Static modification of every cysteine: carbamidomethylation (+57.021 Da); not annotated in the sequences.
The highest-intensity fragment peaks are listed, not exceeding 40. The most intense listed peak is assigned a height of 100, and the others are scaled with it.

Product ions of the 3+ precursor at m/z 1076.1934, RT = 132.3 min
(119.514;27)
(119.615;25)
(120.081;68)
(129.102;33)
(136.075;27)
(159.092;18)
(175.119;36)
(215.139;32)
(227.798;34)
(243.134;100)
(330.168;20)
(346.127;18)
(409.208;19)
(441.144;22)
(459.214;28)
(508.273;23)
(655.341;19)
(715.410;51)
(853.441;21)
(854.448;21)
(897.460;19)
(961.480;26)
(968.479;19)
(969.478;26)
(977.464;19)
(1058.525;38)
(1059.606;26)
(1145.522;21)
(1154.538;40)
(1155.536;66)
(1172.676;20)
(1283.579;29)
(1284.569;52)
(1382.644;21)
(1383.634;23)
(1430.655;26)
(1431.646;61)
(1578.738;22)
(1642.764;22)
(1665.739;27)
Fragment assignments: 120.081 Imm-F | 175.119 y1 | 853.441 y7 | 854.448 y7 isotope | 961.480 b9-H2O | 968.479 y8 | 1382.644 y11
Sequence: ALSSQHQARIEIESFFEREDFSETLTR
Conf.: 60%
Observed mass: 3225.558 Da

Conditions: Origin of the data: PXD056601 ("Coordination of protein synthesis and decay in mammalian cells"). Derived from Mus musculus. Digest: trypsin. The spectra come from Orbitrap Exploris 480, and fragmentation was by HCD.